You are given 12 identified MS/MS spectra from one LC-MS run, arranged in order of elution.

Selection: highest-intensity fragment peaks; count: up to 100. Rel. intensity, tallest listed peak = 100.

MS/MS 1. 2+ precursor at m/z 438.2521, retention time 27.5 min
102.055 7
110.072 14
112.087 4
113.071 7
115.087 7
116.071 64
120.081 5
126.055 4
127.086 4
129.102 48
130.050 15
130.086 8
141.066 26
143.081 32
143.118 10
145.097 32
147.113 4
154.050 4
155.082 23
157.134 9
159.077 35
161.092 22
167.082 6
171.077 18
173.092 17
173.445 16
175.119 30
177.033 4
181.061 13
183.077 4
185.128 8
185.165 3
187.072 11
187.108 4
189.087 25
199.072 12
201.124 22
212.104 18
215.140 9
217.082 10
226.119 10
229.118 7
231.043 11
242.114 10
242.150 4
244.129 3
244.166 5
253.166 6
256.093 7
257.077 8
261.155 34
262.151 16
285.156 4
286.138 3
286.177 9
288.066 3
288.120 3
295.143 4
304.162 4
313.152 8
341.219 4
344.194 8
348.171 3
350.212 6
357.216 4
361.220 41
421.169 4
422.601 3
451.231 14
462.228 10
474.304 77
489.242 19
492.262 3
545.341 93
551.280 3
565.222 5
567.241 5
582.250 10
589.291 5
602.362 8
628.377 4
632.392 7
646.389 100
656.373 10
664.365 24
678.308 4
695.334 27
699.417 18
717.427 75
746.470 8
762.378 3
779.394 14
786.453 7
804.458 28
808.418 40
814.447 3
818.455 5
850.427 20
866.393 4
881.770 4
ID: ASATALVSR
ID confidence: near certain
Neutral mass: 874.490 Da
Fragment ions: R-NH3 immonium (112.087), b(2)-H2O (141.066), b(2) (159.077), y(1) (175.119), b(3)-H2O (212.104), internal ATA-H2O (226.119), internal ATA (244.129), y(2) (262.151), internal TAL (286.177), b(4)-H2O (313.152), y(3)-NH3 (344.194), y(7)-H2O^2+ (350.212), internal ATAL (357.216), y(3) (361.220), y(4) (474.304), y(5) (545.341), y(6)-H2O (628.377), y(6) (646.389), y(7)-H2O (699.417), y(7) (717.427), y(8)-H2O (786.453), y(8) (804.458)

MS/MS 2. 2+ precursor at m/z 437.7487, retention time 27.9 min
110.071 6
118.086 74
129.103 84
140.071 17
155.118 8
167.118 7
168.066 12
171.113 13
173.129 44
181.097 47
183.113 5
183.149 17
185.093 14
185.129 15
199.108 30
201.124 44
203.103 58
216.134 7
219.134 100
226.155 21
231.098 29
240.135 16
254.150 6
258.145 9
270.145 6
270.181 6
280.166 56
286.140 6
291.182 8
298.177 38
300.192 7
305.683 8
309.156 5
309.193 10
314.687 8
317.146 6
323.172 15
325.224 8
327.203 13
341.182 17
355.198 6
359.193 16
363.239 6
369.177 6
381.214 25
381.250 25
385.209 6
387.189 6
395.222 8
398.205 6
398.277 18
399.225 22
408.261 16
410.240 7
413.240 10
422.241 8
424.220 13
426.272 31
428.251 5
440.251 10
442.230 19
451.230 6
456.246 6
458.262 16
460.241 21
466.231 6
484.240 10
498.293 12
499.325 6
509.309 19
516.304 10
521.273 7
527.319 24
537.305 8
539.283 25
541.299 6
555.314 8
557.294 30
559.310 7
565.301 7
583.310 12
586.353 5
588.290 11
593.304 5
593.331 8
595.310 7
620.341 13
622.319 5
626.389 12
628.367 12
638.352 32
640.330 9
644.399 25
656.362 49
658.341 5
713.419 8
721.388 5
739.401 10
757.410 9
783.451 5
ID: TEKPTVTV
ID confidence: near certain
Neutral mass: 873.483 Da
Fragment ions: y(1) (118.086), y(2)-H2O (201.124), a(2) (203.103), y(2) (219.134), b(2) (231.098), b(5)-H2O^2+ (270.145), internal PTV-H2O (280.166), internal PTV (298.177), y(3)-H2O (300.192), internal KPT-H2O (309.193), internal KPT (327.203), b(3)-H2O (341.182), internal EKP (355.198), b(3) (359.193), internal PTVT (399.225), internal KPTV (426.272), a(4) (428.251), b(4) (456.246), y(5)-H2O (498.293), y(5) (516.304), b(5)-H2O (539.283), b(5) (557.294), y(6)-H2O (626.389), a(6) (628.367), b(6)-H2O (638.352), y(6) (644.399), b(6) (656.362), b(7)-H2O (739.401), b(7) (757.410)

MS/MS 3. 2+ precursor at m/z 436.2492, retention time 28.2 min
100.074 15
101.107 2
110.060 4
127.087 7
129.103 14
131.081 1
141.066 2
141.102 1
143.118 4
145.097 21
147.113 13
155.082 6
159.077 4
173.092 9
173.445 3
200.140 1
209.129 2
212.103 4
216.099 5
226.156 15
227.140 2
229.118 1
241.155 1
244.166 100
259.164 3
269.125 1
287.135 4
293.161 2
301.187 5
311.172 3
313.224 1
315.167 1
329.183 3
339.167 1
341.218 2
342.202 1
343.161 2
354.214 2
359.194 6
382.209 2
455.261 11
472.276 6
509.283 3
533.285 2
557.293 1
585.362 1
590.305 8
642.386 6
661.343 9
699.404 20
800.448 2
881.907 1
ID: ATGGIIDPK
ID confidence: near certain
Neutral mass: 870.484 Da
Fragment ions: K immonium (101.107), y(1)-H2O (129.103), internal TG-CO (131.081), internal TG-H2O (141.066), a(2) (145.097), y(1) (147.113), b(2)-H2O (155.082), internal TG (159.077), b(2) (173.092), b(3)-H2O (212.103), internal TGG (216.099), y(2)-H2O (226.156), y(2)-NH3 (227.140), internal ID (229.118), y(2) (244.166), b(4)-H2O (269.125), b(4) (287.135), internal TGGI (329.183), internal GGII (341.218), internal IID (342.202), y(3) (359.194), b(5)-H2O (382.209), y(4) (472.276), y(5) (585.362), y(6) (642.386), y(7) (699.404), y(8) (800.448)

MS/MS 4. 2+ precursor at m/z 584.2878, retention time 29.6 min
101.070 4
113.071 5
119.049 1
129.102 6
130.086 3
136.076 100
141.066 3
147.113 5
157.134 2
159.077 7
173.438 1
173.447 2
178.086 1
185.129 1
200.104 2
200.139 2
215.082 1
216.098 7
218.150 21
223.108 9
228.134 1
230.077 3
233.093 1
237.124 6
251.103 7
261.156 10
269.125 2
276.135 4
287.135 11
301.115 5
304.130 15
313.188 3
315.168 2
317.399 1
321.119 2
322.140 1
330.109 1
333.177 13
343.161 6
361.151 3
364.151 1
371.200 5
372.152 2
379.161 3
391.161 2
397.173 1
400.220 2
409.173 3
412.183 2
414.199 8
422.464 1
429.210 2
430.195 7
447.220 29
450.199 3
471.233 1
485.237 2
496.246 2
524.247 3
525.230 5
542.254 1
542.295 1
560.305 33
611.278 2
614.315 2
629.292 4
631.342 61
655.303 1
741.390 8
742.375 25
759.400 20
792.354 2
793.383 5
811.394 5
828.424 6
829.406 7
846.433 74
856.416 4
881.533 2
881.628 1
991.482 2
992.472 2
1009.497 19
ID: GTYSQALNDAK
ID confidence: near certain
Neutral mass: 1166.561 Da
Fragment ions: Q immonium (101.070), y(1)-H2O (129.102), y(1)-NH3 (130.086), Y immonium (136.076), b(2)-H2O (141.066), y(1) (147.113), internal AL-CO (157.134), b(2) (159.077), internal AL (185.129), internal QA (200.104), y(2)-H2O (200.139), internal SQ (216.098), y(2) (218.150), internal YS-CO (223.108), internal LN (228.134), internal ND (230.077), internal YS-H2O (233.093), internal YS (251.103), internal SQA-H2O (269.125), internal SQA (287.135), internal NDA (301.115), b(3)-H2O (304.130), internal QAL (313.188), y(3)-H2O (315.168), b(3) (322.140), y(3) (333.177), internal LND (343.161), internal YSQ-H2O (361.151), y(7)-H2O^2+ (371.200), internal YSQ (379.161), b(4)-H2O (391.161), internal SQAL (400.220), b(4) (409.173), internal ALND (414.199), y(4)-H2O (429.210), y(4)-NH3 (430.195), y(4) (447.220), internal YSQA (450.199), y(9)-H2O^2+ (496.246), y(5)-H2O (542.295), y(5) (560.305), y(6)-NH3 (614.315), y(6) (631.342), y(7)-H2O (741.390), y(7)-NH3 (742.375), y(7) (759.400), y(8)-H2O (828.424), y(8)-NH3 (829.406), y(8) (846.433), y(9)-H2O (991.482), y(9)-NH3 (992.472), y(9) (1009.497)

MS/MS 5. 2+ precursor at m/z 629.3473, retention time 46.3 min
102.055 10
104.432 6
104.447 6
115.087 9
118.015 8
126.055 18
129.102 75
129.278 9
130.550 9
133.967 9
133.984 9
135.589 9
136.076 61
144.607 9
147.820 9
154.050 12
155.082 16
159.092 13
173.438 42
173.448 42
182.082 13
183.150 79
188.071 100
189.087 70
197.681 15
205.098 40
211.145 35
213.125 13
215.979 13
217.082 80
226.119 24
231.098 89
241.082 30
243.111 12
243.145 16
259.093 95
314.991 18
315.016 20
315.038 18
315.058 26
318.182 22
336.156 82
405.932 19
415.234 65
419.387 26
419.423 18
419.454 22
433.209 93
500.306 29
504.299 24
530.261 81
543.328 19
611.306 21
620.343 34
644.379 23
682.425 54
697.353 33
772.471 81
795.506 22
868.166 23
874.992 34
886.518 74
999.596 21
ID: EELNKTKPIW
ID confidence: near certain
Neutral mass: 1256.680 Da
Fragment ions: a(1) (102.055), W immonium (159.092), y(1) (205.098), a(2) (231.098), b(2)-H2O (241.082), b(2) (259.093), y(2) (318.182), y(3) (415.234), y(8)^2+ (500.306), y(4) (543.328), parent-H2O^2+ (620.343), y(5) (644.379), b(6)-H2O (697.353), y(6) (772.471), y(7) (886.518), y(8) (999.596)

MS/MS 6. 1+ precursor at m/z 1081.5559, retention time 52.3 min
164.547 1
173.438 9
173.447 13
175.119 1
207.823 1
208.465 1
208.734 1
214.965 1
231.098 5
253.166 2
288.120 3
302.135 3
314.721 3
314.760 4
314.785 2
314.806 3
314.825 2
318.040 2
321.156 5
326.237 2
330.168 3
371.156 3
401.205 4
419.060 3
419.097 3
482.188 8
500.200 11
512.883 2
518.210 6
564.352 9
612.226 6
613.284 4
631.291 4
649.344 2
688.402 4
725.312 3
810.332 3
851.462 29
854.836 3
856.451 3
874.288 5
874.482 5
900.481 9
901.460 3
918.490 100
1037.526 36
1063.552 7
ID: TEASELLRY
ID confidence: near certain
Neutral mass: 1080.549 Da
Fragment ions: b(2) (231.098), internal EAS (288.120), b(3) (302.135), internal SEL (330.168), b(4)-H2O (371.156), internal ASEL (401.205), b(5)-H2O (500.200), b(5) (518.210), y(4) (564.352), b(6)-H2O (613.284), b(6) (631.291), y(7) (851.462), b(8) (900.481), parent-H2O (1063.552)

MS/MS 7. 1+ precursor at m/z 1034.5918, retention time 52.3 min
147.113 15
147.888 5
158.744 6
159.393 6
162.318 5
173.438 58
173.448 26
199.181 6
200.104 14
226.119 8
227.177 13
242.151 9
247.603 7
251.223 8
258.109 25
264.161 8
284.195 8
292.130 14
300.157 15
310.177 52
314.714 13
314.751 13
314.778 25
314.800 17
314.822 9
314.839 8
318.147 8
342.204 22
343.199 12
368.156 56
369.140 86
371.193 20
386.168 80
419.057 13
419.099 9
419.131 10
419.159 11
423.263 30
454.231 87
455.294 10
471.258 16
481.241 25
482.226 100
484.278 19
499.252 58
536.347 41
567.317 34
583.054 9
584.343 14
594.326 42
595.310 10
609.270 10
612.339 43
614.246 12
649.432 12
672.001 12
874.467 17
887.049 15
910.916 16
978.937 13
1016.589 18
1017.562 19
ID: QAADILLYK
ID confidence: near certain
Neutral mass: 1033.585 Da
Fragment ions: y(1) (147.113), internal IL-CO (199.181), b(2) (200.104), internal IL (227.177), internal AAD (258.109), internal ADI (300.157), y(2) (310.177), internal DIL (342.204), b(4)-H2O (368.156), b(4)-NH3 (369.140), internal AADI (371.193), b(4) (386.168), y(3) (423.263), a(5) (471.258), b(5)-H2O (481.241), b(5)-NH3 (482.226), b(5) (499.252), y(4) (536.347), a(6) (584.343), b(6)-H2O (594.326), b(6)-NH3 (595.310), b(6) (612.339), y(5) (649.432), parent-H2O (1016.589), parent-NH3 (1017.562)

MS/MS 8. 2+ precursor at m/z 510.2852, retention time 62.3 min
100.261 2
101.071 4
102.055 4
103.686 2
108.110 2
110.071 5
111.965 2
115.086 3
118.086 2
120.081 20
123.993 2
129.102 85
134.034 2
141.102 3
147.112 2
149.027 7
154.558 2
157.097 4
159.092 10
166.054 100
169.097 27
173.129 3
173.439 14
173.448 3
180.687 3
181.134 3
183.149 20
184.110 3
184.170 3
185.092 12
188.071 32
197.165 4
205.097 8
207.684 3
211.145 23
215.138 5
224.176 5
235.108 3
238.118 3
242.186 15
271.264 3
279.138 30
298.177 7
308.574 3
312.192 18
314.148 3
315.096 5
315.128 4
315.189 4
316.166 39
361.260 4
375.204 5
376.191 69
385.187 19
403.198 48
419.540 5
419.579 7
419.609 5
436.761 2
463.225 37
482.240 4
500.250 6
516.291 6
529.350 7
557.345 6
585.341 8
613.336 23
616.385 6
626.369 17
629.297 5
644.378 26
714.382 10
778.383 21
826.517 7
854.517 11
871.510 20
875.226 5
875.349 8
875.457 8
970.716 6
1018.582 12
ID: KLPAFSPLM(+15.99)
ID confidence: near certain
Neutral mass: 1018.556 Da
Fragment ions: y(1)-CH4SO (102.055), F immonium (120.081), y(1) (166.054), y(2)-CH4SO (215.138), b(2)-H2O (224.176), b(2) (242.186), y(2) (279.138), internal SPL (298.177), y(3)-CH4SO (312.192), internal PAF (316.166), y(3) (376.191), internal PAFS (403.198), y(4) (463.225), internal PAFSP (500.250), a(5) (529.350), b(5) (557.345), internal PAFSPL (613.336), a(6) (616.385), b(6)-H2O (626.369), b(6) (644.378), y(7)-CH4SO (714.382), y(7) (778.383), a(8) (826.517), b(8) (854.517)

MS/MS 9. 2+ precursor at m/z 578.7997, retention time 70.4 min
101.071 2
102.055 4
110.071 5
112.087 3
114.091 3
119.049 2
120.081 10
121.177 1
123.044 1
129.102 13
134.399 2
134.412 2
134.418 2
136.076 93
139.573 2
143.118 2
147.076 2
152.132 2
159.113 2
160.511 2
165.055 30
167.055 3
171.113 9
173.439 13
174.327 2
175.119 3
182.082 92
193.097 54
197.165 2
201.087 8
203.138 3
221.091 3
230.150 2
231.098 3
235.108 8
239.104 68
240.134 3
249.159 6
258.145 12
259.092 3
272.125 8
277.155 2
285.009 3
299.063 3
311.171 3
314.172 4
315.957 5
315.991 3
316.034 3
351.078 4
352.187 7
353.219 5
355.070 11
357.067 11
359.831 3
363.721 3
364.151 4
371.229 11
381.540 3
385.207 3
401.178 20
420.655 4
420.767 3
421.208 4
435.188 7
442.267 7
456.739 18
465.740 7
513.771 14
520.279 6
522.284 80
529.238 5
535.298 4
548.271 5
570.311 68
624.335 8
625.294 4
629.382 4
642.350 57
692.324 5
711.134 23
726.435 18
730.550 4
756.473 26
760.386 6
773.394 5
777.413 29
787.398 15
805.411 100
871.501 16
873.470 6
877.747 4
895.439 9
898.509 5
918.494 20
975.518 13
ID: KEIAEAYLGY
ID confidence: near certain
Neutral mass: 1155.585 Da
Fragment ions: E immonium (102.055), Y immonium (136.076), internal LG-CO (143.118), internal LG (171.113), y(1) (182.082), internal AE (201.087), y(2)-H2O (221.091), a(2) (230.150), internal AY (235.108), y(2) (239.104), b(2)-H2O (240.134), b(2) (258.145), internal AEA (272.125), b(5)-H2O^2+ (277.155), internal EIA (314.172), y(3) (352.187), b(3)-H2O (353.219), internal EAY (364.151), b(3) (371.229), internal IAEA (385.207), internal AEAY (435.188), b(4) (442.267), b(6)-H2O (624.335), b(6) (642.350), a(7) (777.413), b(7)-H2O (787.398), b(7) (805.411), b(8) (918.494), b(9) (975.518)

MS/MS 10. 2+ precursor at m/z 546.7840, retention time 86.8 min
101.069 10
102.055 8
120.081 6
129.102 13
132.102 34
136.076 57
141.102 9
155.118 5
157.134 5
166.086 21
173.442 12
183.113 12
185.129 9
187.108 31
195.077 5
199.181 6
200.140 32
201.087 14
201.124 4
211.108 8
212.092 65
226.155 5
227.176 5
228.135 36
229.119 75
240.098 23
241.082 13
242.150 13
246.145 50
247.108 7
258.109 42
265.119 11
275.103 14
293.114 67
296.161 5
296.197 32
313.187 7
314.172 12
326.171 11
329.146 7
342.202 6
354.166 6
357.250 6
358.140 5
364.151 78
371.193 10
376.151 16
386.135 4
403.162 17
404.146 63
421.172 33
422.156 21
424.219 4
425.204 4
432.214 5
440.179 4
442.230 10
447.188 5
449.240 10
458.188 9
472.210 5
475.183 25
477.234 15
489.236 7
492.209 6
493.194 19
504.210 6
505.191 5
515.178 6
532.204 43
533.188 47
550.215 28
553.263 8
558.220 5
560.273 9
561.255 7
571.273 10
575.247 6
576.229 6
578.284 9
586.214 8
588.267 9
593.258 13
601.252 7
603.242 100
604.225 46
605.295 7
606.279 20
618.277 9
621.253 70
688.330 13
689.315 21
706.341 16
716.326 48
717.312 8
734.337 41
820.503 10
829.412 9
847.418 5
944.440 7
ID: QEYEALLNI
ID confidence: near certain
Neutral mass: 1091.553 Da
Fragment ions: a(1) (101.069), E immonium (102.055), y(1) (132.102), Y immonium (136.076), internal AL-CO (157.134), internal AL (185.129), internal LL-CO (199.181), internal EA (201.087), internal LL (227.176), y(2)-H2O (228.135), y(2)-NH3 (229.119), b(2)-H2O (240.098), b(2)-NH3 (241.082), y(2) (246.145), b(2) (258.109), internal EY-CO (265.119), internal EY-H2O (275.103), internal EY (293.114), internal EAL-H2O (296.161), internal EAL (314.172), y(3)-NH3 (342.202), internal YEA (364.151), b(3)-H2O (403.162), b(3)-NH3 (404.146), b(3) (421.172), internal EYE (422.156), internal YEAL (477.234), internal EYEA (493.194), b(4)-H2O (532.204), b(4)-NH3 (533.188), b(4) (550.215), a(5) (593.258), b(5)-H2O (603.242), b(5)-NH3 (604.225), b(5) (621.253), a(6) (706.341), b(6)-H2O (716.326), b(6)-NH3 (717.312), b(6) (734.337), b(7)-H2O (829.412), b(7) (847.418), b(8)-NH3 (944.440)

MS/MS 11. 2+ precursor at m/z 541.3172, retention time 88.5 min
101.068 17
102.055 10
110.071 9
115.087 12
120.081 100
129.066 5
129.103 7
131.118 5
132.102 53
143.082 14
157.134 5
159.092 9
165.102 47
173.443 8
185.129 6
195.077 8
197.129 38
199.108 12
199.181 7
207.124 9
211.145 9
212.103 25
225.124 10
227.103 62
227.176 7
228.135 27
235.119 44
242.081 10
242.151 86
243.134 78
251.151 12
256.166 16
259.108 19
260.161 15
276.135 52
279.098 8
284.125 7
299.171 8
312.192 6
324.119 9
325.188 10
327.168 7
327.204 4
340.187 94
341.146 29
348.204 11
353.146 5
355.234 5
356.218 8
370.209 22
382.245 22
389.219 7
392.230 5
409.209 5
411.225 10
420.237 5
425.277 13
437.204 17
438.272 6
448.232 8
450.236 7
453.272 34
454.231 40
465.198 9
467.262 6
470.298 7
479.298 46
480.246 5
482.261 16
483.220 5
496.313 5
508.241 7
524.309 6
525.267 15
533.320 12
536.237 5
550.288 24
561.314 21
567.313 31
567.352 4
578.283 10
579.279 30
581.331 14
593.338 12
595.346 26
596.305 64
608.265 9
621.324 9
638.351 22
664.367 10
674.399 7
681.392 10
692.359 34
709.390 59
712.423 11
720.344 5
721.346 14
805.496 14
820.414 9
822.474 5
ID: AAINPELLQL
ID confidence: near certain
Neutral mass: 1080.620 Da
Fragment ions: E immonium (102.055), a(2) (115.087), y(1) (132.102), b(2) (143.082), y(2)-H2O (242.151), y(2)-NH3 (243.134), b(3) (256.166), y(2) (260.161), internal AIN (299.171), internal INP (325.188), internal PEL (340.187), internal NPE (341.146), y(3)-H2O (355.234), y(3)-NH3 (356.218), b(4) (370.209), b(5)-NH3 (450.236), internal PELL (453.272), internal INPE (454.231), b(5) (467.262), b(6)-NH3 (579.279), internal PELLQ (581.331), b(6) (596.305), a(7) (681.392), b(7)-NH3 (692.359), b(7) (709.390), y(6) (712.423), b(8) (822.474)
Further peaks fit a co-eluting peptide: FQIVNPHLL/2 at m/z 540.82, with b(2) (276.135), y(3) (382.245), b(3) (389.219), y(4) (479.298), y(5) (593.338), y(7) (805.496)

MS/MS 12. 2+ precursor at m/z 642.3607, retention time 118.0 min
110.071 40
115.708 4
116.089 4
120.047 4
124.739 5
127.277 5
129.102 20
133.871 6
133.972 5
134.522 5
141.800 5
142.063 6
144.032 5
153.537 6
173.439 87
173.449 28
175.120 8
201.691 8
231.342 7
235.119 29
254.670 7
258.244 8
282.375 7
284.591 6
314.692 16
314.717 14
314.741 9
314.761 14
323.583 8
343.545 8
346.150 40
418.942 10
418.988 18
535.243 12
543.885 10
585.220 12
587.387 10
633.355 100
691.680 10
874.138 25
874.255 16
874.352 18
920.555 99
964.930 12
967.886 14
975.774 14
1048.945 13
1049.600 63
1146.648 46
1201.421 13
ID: HPEYAVSVLLR
ID confidence: very likely
Neutral mass: 1282.707 Da
Fragment ions: H immonium (110.071), y(1) (175.120), b(2) (235.119), b(3)-H2O (346.150), y(5) (587.387), parent-H2O^2+ (633.355), y(8) (920.555), y(9) (1049.600), y(10) (1146.648)

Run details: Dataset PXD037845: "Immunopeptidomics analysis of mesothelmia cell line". The sample comes from Homo sapiens. The experiment did not involve protease digestion of the sample. The experiment used Orbitrap Fusion as its mass spectrometer.